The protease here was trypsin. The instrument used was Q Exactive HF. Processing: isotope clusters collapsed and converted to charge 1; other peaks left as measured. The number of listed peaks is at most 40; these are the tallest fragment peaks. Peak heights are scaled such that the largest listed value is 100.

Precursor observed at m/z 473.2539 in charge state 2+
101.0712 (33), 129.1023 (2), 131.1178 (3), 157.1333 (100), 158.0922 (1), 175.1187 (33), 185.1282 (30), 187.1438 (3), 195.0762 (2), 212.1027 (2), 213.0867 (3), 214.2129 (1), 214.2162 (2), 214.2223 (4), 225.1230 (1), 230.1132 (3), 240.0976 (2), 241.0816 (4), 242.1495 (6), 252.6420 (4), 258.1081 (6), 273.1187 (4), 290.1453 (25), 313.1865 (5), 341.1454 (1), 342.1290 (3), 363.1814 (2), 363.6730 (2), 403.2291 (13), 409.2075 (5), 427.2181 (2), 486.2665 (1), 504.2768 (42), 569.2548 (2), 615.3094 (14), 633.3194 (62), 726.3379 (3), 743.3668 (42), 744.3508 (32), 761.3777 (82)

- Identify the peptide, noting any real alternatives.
  ALQETIDR - very strong, 99%

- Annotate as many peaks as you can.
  {"101.0712": "imm. Q", "157.1333": "a2", "158.0922": "y1-NH3", "175.1187": "y1", "185.1282": "b2", "230.1132": "internal-QE-CO", "240.0976": "internal-QE-H2O", "242.1495": "internal-LQ", "252.6420": "y4 2+", "258.1081": "internal-QE", "273.1187": "y2-NH3", "290.1453": "y2", "313.1865": "b3", "403.2291": "y3", "486.2665": "y4-H2O", "504.2768": "y4", "615.3094": "y5-H2O", "633.3194": "y5", "743.3668": "y6-H2O", "744.3508": "y6-NH3", "761.3777": "y6"}